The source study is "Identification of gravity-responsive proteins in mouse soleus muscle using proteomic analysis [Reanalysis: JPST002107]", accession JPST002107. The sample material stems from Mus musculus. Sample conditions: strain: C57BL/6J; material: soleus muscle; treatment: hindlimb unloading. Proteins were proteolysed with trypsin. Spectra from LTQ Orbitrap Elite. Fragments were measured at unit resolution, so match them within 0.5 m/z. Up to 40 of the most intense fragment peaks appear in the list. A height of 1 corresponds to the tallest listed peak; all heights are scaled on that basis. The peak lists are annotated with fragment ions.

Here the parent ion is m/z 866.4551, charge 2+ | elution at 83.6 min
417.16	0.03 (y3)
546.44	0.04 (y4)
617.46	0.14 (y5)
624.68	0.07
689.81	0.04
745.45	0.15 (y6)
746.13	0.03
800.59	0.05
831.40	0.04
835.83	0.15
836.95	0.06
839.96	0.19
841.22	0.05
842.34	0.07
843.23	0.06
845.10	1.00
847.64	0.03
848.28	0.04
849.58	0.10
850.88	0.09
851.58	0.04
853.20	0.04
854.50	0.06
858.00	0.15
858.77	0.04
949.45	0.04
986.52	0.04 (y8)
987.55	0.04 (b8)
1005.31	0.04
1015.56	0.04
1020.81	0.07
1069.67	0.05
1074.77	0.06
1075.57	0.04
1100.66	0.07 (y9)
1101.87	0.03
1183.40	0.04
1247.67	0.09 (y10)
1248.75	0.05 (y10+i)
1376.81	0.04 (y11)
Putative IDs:
* (+43.01)-AQLEFNQIKAEIER: 0.80